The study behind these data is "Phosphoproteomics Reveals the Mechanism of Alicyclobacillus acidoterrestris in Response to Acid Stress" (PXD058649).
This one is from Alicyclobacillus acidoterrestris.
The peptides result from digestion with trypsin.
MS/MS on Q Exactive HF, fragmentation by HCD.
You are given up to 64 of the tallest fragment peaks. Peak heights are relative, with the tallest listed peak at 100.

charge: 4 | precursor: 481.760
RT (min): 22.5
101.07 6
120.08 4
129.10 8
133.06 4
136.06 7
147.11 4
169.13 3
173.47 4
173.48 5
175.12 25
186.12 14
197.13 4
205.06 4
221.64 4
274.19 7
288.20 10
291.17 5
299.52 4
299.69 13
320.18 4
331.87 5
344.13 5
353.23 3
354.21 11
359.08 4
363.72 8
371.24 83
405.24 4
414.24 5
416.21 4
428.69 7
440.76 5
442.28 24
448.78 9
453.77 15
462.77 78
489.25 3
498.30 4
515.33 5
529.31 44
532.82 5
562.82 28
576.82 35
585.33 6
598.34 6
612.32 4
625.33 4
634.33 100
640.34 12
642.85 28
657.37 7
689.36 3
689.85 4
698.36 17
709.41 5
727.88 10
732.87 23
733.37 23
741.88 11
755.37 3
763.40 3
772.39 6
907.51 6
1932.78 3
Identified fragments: 175.12 (y_1 +R) | 274.19 (y_2 +V) | 371.24 (y_3 +P) | 186.12 (y_3^2) | 442.28 (y_4 +A) | 221.64 (y_4^2) | 529.31 (y_5 +S) | 657.37 (y_6 +Q) | 772.39 (y_7 +D) | 363.72 (b_7^2) | 462.77 (b_9^2 +PT) | 576.82 (b_11^2 +PM) | 634.33 (b_12^2 +D) | 698.36 (b_13^2 +Q) | 741.88 (b_14^2 +S) | 353.23 (y_3-H2O) | 354.21 (y_3-NH3) | 640.34 (y_6-NH3) | 320.18 (y_6-H2O^2) | 755.37 (y_7-NH3) | 709.41 (b_7-NH3) | 907.51 (b_9-NH3) | 453.77 (b_9-H2O^2) | 625.33 (b_12-H2O^2) | 689.36 (b_13-H2O^2) | 689.85 (b_13-NH3^2) | 732.87 (b_14-H2O^2) | 169.13 (internal PV-CO) | 197.13 (internal PV) | 344.13 (internal PMD) | 101.07 (immonium Q) | 733.37 (b_14-H2O^2 M+1)
Top candidate: AARTGLRPTPMDQSAPVR
Confidence: 0.99
Next best: none close
Mods: none | Chemical formula: C80H138N28O25S | Theoretical neutral mass: 1923.0109 Da | Share of listed intensity explained: 73% | Cleavages seen: 9 of 17 | From protein: Cell division protein FtsA (ftsA, T0CG95) | Protein positions: 372-389 | Order not shown by the fragments: A1-R7, P8-T9, P10-M11